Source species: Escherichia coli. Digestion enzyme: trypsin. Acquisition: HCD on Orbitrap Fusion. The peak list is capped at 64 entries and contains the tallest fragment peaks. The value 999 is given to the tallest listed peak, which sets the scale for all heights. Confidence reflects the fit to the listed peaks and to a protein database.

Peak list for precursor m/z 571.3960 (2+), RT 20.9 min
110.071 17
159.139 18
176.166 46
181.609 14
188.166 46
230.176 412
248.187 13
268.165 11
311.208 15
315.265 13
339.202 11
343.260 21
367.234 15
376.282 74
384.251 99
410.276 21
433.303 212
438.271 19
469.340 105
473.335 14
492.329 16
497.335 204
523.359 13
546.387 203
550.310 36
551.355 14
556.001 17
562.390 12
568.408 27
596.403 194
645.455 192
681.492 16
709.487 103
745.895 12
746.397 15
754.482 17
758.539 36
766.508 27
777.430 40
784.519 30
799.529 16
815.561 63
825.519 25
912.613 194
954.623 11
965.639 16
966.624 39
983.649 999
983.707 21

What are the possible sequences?
(tmt)-PGIVIGK(tmt), probability 0.99

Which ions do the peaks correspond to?
376.282 -> y1, 384.251 -> b2, 433.303 -> y2, 469.340 -> a3, 497.335 -> b3, 546.387 -> y3, 562.390 -> p-18(2+), 568.408 -> a4, 596.403 -> b4, 645.455 -> y4, 681.492 -> a5, 709.487 -> b5, 758.539 -> y5, 766.508 -> b6, 815.561 -> y6

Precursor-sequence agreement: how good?
The error is +12.1 ppm relative to the theoretical m/z of 571.3891.

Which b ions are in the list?
b2, b3, b4, b5 and b6.

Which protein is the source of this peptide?
Small ribosomal subunit protein uS3 (rpsC, P0A7V5), residues 73 to 79.

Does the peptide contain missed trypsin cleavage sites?
None present.